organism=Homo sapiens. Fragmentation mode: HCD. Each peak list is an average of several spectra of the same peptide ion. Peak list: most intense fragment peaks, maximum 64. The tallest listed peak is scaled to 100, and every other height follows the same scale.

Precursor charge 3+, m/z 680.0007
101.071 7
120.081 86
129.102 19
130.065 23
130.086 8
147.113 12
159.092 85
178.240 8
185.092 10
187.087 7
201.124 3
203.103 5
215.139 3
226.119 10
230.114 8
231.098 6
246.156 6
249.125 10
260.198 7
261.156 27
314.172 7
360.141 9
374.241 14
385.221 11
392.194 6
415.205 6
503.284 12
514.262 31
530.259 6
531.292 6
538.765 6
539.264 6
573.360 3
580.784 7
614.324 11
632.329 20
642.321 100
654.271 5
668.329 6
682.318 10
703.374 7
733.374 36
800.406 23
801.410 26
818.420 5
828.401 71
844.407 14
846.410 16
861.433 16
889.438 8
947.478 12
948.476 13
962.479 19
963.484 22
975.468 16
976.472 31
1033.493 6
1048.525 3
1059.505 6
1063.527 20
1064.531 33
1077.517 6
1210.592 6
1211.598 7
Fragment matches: 147.113: y1 | 261.156: y2 | 374.241: y3 | 503.284: y4 | 632.329: y5 | 733.374: y6 | 861.433: y7 | 962.479: y8 | 1063.527: y9 | 1210.592: y10 | 385.221: b3 | 514.262: b4 | 642.321: b5 | 828.401: b6 | 975.468: b7 | 538.765: b8++ | 129.102: y1-H2O | 130.086: y1-NH3 | 844.407: y7-NH3 | 249.125: b4-NH3++ | 614.324: a5 | 800.406: a6 | 947.478: a7 | 185.092: int. TT-H2O | 203.103: int. TT | 230.114: int. TQ | 231.098: int. TE | 360.141: int. TEE | 101.071: Q immonium | 120.081: F immonium | 159.092: W immonium | 539.264: b8++ iso1 | 948.476: a7 iso1 | 963.484: y8 iso1 | 1211.598: y10 iso1
Peptide matches:
1. REVEQWFTTQTEELNK: 99%
Molecular formula: C89H136N24O31
Monoisotopic mass: 2036.9803 Da
Matched intensity: 74%
Bond coverage: 13 of 15
Source protein: Keratin, type I cuticular Ha1 (KRT31, Q15323)
Order not fixed by the main ion series: R1-V3